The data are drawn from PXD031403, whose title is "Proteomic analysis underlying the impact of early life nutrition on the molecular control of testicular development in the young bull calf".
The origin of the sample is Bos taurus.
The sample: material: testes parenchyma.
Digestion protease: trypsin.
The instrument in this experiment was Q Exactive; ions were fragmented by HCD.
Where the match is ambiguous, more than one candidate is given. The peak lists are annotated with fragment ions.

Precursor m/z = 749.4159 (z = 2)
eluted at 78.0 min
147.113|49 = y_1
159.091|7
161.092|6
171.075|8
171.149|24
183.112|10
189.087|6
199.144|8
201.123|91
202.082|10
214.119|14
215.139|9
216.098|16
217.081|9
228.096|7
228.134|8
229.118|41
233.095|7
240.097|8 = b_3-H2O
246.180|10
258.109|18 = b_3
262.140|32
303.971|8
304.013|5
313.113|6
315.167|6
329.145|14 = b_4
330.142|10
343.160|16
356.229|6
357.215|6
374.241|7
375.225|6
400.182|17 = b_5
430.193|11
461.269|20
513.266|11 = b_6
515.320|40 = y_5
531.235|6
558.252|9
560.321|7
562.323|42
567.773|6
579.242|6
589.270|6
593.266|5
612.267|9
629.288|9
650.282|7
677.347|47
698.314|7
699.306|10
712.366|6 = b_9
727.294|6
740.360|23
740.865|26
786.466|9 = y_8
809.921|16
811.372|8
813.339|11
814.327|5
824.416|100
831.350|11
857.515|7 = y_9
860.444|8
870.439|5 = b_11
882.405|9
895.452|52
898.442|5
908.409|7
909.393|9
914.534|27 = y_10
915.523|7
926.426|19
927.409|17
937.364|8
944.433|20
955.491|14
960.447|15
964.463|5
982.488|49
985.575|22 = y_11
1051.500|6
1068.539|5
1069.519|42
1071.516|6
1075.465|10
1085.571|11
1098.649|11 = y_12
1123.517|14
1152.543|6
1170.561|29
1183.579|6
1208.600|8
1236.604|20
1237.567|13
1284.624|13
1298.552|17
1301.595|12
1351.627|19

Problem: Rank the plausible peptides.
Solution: DAAAALAGASALPGLTK
Confidence: 99%
Also possible: none in contention

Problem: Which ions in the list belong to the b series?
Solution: b3, b4, b5, b6, b9 and b11.